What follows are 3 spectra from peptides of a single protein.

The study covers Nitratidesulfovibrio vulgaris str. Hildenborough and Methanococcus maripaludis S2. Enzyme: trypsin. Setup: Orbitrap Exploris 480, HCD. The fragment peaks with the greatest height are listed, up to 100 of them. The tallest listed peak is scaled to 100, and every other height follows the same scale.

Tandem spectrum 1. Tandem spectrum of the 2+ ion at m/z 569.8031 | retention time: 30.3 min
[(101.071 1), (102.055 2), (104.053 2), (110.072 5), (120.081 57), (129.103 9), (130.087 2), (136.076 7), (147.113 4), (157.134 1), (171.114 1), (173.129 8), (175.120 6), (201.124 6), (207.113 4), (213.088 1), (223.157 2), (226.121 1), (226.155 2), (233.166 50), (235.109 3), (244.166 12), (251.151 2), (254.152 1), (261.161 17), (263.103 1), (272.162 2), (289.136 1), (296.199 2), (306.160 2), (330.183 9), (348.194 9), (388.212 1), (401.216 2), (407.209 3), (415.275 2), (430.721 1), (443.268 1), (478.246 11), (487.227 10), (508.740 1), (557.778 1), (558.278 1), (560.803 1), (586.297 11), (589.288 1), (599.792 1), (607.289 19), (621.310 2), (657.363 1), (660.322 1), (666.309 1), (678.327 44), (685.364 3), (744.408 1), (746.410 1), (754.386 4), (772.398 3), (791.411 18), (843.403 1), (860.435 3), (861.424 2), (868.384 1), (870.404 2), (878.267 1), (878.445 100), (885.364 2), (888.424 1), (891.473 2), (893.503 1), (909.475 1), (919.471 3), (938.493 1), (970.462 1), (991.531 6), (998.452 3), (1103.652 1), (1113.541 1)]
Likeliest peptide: FLSLAEATMR
How sure: 0.99
Annotated peaks: 102.055 imm(E), 104.053 imm(M), 120.081 imm(F), 173.129 int LS-CO, 175.120 y1, 201.124 int LS, 233.166 a2, 254.152 int SLA-H2O, 261.161 b2, 272.162 int SLA, 289.136 y2-NH3, 306.160 y2, 330.183 b3-H2O, 348.194 b3, 407.209 y3, 430.721 y8-H2O²⁺, 443.268 b4-H2O, 478.246 y4, 560.803 precursor-H2O²⁺, 607.289 y5, 660.322 y6-H2O, 678.327 y6, 791.411 y7, 860.435 y8-H2O, 861.424 y8-NH3, 878.445 y8, 991.531 y9
Another precursor seems to contribute: NRTDVVSFLGAGFYDHHIPK (4+), giving 147.113 y1, 244.166 y2, 487.227 b4, 586.297 b5, 685.364 b6, 772.398 b7, 919.471 b8

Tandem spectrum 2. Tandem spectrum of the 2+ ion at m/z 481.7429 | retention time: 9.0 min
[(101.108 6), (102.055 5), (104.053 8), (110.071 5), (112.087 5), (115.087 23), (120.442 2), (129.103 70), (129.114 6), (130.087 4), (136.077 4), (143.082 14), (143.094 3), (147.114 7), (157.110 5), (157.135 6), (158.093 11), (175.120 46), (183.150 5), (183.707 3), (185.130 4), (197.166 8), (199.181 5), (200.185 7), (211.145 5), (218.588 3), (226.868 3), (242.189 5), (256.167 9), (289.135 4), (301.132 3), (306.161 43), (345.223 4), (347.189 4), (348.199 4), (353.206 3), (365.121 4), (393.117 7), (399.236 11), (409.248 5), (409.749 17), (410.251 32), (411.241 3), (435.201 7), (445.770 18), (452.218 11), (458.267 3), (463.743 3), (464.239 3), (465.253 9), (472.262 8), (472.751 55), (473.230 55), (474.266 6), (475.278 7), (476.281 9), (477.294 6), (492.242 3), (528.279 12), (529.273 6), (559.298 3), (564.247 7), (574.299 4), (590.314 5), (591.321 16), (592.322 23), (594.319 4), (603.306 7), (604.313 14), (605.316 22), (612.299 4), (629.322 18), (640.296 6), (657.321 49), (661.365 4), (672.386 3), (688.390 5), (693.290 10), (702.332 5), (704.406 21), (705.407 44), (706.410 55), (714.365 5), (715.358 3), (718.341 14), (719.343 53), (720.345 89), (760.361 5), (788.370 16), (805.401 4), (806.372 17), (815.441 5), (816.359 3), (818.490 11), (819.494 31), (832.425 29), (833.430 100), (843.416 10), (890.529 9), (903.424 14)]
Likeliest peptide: RIEEEMR
How sure: 0.99
Annotated peaks: 102.055 imm(E), 104.053 imm(M), 112.087 imm(R-NH3), 129.114 a1, 157.110 y1-H2O, 158.093 y1-NH3, 175.120 y1, 289.135 y2-NH3, 306.161 y2, 399.236 b3, 435.201 y3, 473.230 precursor-NH3²⁺, 528.279 b4, 564.247 y4, 640.296 b5-NH3, 657.321 b5, 693.290 y5, 788.370 b6, 806.372 y6
Another precursor seems to contribute: KLDEEVAR (2+), giving 242.189 b2, 345.223 y3, 474.266 y4, 714.365 b6, 718.341 y6

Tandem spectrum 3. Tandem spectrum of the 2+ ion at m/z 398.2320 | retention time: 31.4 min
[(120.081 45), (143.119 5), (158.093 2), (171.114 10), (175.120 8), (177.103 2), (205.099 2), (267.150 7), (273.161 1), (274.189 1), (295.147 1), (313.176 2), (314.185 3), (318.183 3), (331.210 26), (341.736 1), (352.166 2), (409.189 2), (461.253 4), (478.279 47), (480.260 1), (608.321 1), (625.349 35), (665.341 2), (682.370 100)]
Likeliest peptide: LGFFGVR
How sure: 0.99
Annotated peaks: 120.081 imm(F), 143.119 a2, 158.093 y1-NH3, 171.114 b2, 175.120 y1, 177.103 int GF-CO, 205.099 int GF, 267.150 int FF-CO, 274.189 y2, 295.147 int FF, 313.176 y5²⁺, 314.185 y3-NH3, 318.183 b3, 331.210 y3, 352.166 int GFF, 409.189 int GFFG, 461.253 y4-NH3, 478.279 y4, 608.321 y5-NH3, 625.349 y5, 665.341 y6-NH3, 682.370 y6

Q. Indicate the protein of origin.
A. Response regulator (DVU_1451, Q72C33, Nitratidesulfovibrio vulgaris).

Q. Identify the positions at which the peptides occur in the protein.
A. RIEEEMR (145-151), LGFFGVR (299-305), FLSLAEATMR (342-351).

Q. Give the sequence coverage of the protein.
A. Sequence coverage is 6% (24 of 389 residues).